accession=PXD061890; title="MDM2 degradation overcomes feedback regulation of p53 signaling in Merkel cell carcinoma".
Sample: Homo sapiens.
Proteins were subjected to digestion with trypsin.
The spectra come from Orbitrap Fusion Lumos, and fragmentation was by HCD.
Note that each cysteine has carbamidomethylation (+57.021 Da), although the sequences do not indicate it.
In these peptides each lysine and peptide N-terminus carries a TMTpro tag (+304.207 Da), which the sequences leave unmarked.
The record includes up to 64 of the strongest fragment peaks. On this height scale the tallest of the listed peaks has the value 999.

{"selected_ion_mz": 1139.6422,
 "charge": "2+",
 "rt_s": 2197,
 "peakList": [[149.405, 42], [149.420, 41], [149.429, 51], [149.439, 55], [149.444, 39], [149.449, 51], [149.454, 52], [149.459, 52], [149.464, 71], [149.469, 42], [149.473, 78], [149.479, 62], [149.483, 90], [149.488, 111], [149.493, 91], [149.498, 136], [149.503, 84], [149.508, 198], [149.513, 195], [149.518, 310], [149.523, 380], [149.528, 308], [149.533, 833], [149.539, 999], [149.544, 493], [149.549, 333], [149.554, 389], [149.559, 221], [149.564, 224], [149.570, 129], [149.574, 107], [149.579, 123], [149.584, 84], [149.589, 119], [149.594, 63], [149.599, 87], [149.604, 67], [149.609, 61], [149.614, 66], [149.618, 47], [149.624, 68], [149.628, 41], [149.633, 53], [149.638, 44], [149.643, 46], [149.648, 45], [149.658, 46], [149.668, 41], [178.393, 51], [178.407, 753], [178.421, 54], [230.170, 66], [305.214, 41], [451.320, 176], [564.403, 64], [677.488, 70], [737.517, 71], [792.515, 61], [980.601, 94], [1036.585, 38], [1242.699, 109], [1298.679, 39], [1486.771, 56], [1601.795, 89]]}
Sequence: KQDFDEDDILK (probable)
PTMs: only the fixed ones
Elemental formula: C83[13C]21H167N17[15N]6O32
Calculated monoisotopic mass: 2277.2674 Da
Error: +1.1 ppm
Intensity explained: 10%
Bond coverage: 7 of 10
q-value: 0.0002
From protein: Eukaryotic translation initiation factor 5B (EIF5B, O60841)
Position in protein: 50-60
Observed mass: 2277.270 Da
Residues the ladder does not order: Q2-D3, F4-D5, E6-D7
Fragment matches:
y1 451.320
y2 564.403
y3 677.488
y4 792.515
y6 1036.585
y8 1298.679
b1 737.517
b3 980.601
b5 1242.699
b7 1486.771
b8 1601.795
whole tag 305.214